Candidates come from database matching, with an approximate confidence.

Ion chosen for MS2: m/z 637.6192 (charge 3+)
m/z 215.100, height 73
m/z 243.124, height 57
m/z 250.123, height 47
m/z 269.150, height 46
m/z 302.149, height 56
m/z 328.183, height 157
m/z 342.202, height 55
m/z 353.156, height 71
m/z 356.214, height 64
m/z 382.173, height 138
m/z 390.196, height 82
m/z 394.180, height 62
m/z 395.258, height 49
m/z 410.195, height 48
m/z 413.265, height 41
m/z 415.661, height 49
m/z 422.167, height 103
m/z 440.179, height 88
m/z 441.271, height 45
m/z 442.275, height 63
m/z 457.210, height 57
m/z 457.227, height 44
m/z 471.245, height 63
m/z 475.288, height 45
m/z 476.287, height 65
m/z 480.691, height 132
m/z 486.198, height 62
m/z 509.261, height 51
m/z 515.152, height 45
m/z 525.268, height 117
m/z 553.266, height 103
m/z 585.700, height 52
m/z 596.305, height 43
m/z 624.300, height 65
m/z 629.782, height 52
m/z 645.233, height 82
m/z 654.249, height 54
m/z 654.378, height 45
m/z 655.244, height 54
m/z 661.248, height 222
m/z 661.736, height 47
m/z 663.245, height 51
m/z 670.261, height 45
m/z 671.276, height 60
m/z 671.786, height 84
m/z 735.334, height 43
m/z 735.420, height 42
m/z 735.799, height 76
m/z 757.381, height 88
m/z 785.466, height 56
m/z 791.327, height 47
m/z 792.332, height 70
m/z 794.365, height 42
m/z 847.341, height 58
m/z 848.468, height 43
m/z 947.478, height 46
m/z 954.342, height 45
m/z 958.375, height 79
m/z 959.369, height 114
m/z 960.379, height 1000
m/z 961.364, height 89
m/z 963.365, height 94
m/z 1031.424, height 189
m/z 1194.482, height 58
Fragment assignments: {"661.248": "y5", "847.341": "y6 +W", "960.379": "y7 +P(+15.99)", "480.691": "y7++", "1031.424": "y8 +A", "1194.482": "y9 +Y", "671.276": "y10++ +F", "735.799": "y11++ +E", "792.332": "y12++ +I", "215.100": "b2 +DV", "328.183": "b3 +L", "441.271": "b4 +I", "415.661": "y6-NH3++", "356.214": "int. LIE", "382.173": "int. FYA", "422.167": "int. EFY-H2O", "440.179": "int. EFY", "553.266": "int. IEFY"}
Putative IDs:
  DVLIEFYAP(+15.99)WC(+57.02)GHC(+57.02)K, 0.55
  DVLIEFYAPW(+15.99)C(+57.02)GHC(+57.02)K, 0.30
The peaks do not settle the modification site.

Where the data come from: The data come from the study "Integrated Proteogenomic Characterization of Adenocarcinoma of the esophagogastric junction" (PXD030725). This sample is of Homo sapiens origin. Digestion was done with trypsin. Acquired on autoflex.